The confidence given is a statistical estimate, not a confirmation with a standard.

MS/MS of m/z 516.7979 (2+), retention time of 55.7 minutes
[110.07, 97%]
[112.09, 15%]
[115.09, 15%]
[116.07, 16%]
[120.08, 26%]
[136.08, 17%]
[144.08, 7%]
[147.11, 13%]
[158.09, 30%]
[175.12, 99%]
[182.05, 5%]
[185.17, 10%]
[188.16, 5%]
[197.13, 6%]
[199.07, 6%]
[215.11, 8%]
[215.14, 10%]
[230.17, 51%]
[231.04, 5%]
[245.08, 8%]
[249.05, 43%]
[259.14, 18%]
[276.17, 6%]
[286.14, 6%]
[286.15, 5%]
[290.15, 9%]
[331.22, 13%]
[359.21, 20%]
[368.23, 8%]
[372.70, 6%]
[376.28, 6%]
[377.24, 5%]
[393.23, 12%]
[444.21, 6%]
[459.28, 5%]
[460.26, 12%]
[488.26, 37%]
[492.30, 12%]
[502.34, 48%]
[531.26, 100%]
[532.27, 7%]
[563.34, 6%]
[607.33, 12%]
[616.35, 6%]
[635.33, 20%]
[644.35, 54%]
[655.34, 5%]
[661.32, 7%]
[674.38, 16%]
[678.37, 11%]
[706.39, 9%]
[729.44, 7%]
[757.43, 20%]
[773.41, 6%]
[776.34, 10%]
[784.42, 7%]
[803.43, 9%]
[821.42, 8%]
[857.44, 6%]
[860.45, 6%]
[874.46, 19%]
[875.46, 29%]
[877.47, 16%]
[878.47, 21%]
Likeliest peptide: [+229.1629]-EGDLLTR (0.90)
Modified residues: a TMT 6/10/11-plex tag on the N-terminus | Calculated monoisotopic mass: 1031.5814 Da | Observed mass: 1031.581 Da
Identified fragments:
m/z 175.12: y1 +R
m/z 276.17: y2 +T
m/z 502.34: y4 +LL
m/z 674.38: y6 +GD
m/z 359.21: b1 +[+229.1629]-E
m/z 531.26: b3 +GD
m/z 644.35: b4 +L
m/z 757.43: b5 +L
m/z 158.09: y1-NH3
m/z 259.14: y2-NH3
m/z 331.22: a1
m/z 616.35: a4
m/z 729.44: a5
m/z 286.14: GDL internal
m/z 112.09: imm(R-NH3)
m/z 230.17: intact tag

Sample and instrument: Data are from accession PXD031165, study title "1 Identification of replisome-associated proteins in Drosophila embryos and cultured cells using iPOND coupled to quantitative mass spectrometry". Organism(s): Drosophila melanogaster. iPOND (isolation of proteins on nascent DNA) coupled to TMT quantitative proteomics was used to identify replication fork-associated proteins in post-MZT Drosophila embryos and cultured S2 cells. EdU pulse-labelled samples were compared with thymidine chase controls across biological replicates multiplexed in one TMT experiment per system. The protein sample was treated with trypsin for digestion. Fragmentation | HCD.